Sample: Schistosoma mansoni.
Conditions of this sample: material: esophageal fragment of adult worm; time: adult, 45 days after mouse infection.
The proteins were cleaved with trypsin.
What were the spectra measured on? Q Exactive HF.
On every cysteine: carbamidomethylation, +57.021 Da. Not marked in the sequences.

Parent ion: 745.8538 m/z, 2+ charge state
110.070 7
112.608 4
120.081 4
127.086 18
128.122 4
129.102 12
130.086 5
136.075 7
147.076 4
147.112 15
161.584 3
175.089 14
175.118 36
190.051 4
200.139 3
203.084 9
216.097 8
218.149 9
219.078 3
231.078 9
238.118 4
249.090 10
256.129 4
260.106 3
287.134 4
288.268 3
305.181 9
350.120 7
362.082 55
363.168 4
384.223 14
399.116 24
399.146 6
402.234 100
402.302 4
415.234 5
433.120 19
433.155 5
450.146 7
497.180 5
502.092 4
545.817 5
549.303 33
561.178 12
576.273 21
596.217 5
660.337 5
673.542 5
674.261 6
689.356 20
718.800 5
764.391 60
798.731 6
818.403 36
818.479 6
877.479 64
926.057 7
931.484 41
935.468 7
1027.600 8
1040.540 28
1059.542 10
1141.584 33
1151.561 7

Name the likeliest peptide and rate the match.
AMM[+15.9949]TYLSQFPSAK
Estimated probability: 0.95
Other contenders: AM[+15.9949]MTYLSQFPSAK (0.05)
Positional isomers that this scan does not fully resolve.

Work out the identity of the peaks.
147.11,y1
218.15,y2
305.18,y3
402.23,y4
549.30,y5
764.39,y7
877.48,y8
1040.54,y9
1141.58,y10
203.08,b2
350.12,b3
129.10,y1-H2O
130.09,y1-NH3
200.14,y2-H2O
384.22,y4-H2O
660.34,y6-NH3
433.16,b4-H2O
596.22,b5-H2O
175.09,a2
216.10,int(SQ)
231.08,int(M[+15.9949]T-H2O)
238.12,int(PSA-H2O)
249.09,int(M[+15.9949]T)
256.13,int(PSA)
120.08,immonium F
136.08,immonium Y

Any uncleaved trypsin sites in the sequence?
Zero.

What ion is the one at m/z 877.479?
Peak m/z 877.479 -> y8: the last 8 residues (LSQFPSAK), charge 1+.